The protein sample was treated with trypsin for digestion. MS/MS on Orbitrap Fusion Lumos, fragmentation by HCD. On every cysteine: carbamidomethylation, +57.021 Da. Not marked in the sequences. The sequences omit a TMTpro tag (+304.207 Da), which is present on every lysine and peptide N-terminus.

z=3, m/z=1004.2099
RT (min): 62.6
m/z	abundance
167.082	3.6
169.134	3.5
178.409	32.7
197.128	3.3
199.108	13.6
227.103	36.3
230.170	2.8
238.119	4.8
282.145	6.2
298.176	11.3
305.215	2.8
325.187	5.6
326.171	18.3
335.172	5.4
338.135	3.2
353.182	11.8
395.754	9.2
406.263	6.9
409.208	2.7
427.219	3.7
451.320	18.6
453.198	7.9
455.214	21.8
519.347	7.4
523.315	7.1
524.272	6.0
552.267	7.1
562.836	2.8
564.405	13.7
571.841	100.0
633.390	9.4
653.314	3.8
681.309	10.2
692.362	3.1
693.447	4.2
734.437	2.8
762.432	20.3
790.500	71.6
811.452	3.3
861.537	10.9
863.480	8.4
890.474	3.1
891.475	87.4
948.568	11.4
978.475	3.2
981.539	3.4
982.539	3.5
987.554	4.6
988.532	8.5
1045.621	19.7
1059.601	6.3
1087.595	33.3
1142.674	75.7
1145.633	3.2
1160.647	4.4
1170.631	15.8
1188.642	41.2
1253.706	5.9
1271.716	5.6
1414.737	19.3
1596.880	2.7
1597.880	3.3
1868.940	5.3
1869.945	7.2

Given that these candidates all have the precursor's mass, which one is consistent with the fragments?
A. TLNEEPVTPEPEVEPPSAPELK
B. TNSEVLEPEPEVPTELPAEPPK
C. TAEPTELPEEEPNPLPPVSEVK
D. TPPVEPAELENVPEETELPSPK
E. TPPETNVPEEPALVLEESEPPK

Answer: A
Matched b and y fragment ions: 23 for A, 2 for B, 2 for C, 2 for D and 2 for E.

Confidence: very strong
Fragment ions: int. PV-CO at 169.13, int. PV at 197.13, int. TP at 199.11, int. EP at 227.10, int. PPS at 282.15, int. PVT at 298.18, cleaved tag at 305.22, int. EPV at 326.17, int. PPSA at 353.18, y4^2 at 395.75, b1 at 406.26, int. EPVT at 427.22, y1 at 451.32, int. PEPE at 453.20, int. EEPV at 455.21, b2 at 519.35, y7^2 at 523.32, int. PVTPE at 524.27, int. PEPEV at 552.27, y8-H2O^2 at 562.84, y2 at 564.41, y8^2 at 571.84, b3 at 633.39, int. PEPEVE at 681.31, y3 at 693.45, a4 at 734.44, b4 at 762.43, y4 at 790.50, y5 at 861.54, a5 at 863.48, b5 at 891.48, y6 at 948.57, b6 at 988.53, y7 at 1045.62, a7 at 1059.60, b7 at 1087.60, y8 at 1142.67, a8 at 1160.65, b8-H2O at 1170.63, b8 at 1188.64, y9-H2O at 1253.71, y9 at 1271.72, b10 at 1414.74, y12 at 1596.88, y12 iso1 at 1597.88, b14 at 1868.94, b14 iso1 at 1869.95